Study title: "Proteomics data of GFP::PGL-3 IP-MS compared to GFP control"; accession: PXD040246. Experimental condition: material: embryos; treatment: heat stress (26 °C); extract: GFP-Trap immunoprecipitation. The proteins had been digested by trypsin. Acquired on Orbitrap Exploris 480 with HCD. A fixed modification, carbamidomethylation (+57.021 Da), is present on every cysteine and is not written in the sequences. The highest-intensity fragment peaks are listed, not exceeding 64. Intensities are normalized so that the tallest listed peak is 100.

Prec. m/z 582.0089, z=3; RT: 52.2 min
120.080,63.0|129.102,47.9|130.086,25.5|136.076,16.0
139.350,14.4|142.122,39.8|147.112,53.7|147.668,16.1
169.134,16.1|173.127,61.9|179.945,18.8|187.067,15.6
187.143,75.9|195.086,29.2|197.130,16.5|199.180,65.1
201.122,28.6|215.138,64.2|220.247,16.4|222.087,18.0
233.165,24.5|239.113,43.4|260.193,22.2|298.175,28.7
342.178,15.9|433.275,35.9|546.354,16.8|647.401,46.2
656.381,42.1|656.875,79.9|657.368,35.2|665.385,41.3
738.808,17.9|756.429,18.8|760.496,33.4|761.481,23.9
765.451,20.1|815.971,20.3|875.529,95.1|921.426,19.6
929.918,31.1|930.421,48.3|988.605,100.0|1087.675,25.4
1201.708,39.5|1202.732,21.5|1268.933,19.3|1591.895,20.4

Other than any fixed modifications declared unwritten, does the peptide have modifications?
No, none to report.

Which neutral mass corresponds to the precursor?
With 1.00728 as the proton mass, (m/z − 1.00728) × 3 = 1743.005 Da.

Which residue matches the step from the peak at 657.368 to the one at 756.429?
The spacing of 99.061 matches valine (V), whose residue mass is 99.068.

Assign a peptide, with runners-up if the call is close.
LTTVQNVLDLTLTGKK
Certainty: 90%
Lower-ranked matches: none

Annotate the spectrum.
y9 = 988.605, y8 = 875.529, y12-NH3²⁺ = 656.875, a2 = 187.143, b2 = 215.138, internal-TV-CO = 173.127, y1 = 147.112, y1-H2O = 129.102, y6 = 647.401, y12-H2O²⁺ = 656.381, y12²⁺ = 665.385, y11 = 1201.708, y4 = 433.275, b6 = 657.368, y7 = 760.496, b3-H2O = 298.175, internal-TV = 201.122, y1-NH3 = 130.086, y10 = 1087.675, y15²⁺ = 815.971, y14²⁺ = 765.451, b7 = 756.429, y5 = 546.354, b2-H2O = 197.130, internal-VQN = 342.178

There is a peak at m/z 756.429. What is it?
The peak at m/z 756.429 is b7: the first 7 residues (LTTVQNV), charge 1+.

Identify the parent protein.
Trifunctional enzyme subunit alpha, mitochondrial (ech-1.2, Q9GYT0), residues 209 to 224.